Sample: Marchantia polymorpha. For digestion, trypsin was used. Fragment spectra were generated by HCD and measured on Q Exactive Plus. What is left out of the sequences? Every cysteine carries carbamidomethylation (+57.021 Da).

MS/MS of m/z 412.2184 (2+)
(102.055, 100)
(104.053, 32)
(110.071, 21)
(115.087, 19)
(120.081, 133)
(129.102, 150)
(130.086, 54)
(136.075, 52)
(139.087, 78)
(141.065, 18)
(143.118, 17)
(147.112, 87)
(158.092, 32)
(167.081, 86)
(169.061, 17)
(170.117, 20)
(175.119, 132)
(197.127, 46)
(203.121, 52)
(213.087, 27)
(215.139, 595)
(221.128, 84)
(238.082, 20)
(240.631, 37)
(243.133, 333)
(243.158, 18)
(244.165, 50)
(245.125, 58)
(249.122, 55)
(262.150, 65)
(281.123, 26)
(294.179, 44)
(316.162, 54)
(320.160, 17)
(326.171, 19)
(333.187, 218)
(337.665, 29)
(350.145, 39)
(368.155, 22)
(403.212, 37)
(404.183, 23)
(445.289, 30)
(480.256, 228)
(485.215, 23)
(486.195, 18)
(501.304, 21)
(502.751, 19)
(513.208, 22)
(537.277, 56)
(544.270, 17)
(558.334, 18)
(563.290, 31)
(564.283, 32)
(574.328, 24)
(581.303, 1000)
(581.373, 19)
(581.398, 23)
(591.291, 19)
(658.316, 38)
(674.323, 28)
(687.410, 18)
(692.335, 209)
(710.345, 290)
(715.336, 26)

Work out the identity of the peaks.
y1 +R 175.119, y2 +S 262.150, y3 +A 333.187, y4 +F 480.256, y4^2 240.631, y5 +T 581.303, y6 +E 710.345, b2 +LE 243.133, y1-NH3 158.092, y2-NH3 245.125, y3-NH3 316.162, y5-H2O 563.290, y6-H2O 692.335, b3-H2O 326.171, b5-H2O 544.270, a2 215.139, precursor-H2O^2 403.212, int. TF-CO 221.128, int. TF 249.122, int. TFA 320.160, immonium E 102.055, immonium F 120.081

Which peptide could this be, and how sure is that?
LETFASR - 0.99

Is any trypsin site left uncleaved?
No missed sites.